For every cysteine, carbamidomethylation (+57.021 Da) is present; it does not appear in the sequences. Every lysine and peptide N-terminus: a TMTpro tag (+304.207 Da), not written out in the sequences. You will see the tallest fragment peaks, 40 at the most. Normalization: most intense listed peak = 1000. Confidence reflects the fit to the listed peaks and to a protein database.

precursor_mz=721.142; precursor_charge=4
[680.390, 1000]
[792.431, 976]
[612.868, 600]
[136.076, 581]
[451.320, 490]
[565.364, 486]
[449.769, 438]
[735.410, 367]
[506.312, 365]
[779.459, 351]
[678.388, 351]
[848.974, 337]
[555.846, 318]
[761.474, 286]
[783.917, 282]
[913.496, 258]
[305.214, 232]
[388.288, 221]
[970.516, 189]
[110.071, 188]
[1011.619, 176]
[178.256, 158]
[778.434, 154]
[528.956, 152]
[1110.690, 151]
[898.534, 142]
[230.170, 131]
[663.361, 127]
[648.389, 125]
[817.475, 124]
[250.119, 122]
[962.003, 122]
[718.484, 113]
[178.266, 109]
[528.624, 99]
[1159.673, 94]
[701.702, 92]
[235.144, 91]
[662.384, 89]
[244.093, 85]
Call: LETLHLVNMNNIENYVDNK (99%)
Modifications: only the fixed ones
Elemental formula: C114[13C]14H207N29[15N]4O39S
Bond coverage: 16 of 18
Source protein: Fibroleukin (Fgl2, P12804)
Location: 151-169
Organism: Mus musculus
Measured neutral mass: 2880.539 Da
Stretches of unproven order: L1-T3
Peak identities: 451.320 is y1, 565.364 is y2, 680.390 is y3, 779.459 is y4, 648.389 is b3, 761.474 is b4, 898.534 is b5, 449.769 is b5(2+), 1011.619 is b6, 506.312 is b6(2+), 1110.690 is b7, 555.846 is b7(2+), 612.868 is b8(2+), 678.388 is b9(2+), 735.410 is b10(2+), 792.431 is b11(2+), 848.974 is b12(2+), 913.496 is b13(2+), 970.516 is b14(2+), 662.384 is y3-18, 663.361 is y3-17, 783.917 is b11-17(2+), 962.003 is b14-17(2+), 244.093 is internal-EN, 110.071 is Imm-H, 136.076 is Imm-Y, 305.214 is tag ion

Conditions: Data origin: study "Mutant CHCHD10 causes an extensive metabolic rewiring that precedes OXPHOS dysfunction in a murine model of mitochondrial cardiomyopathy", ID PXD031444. The sample under study is from Mus musculus. Conditions of this sample: material: heart. Enzyme used for proteolysis: trypsin. Recorded with HCD fragmentation (instrument: Orbitrap Fusion Lumos).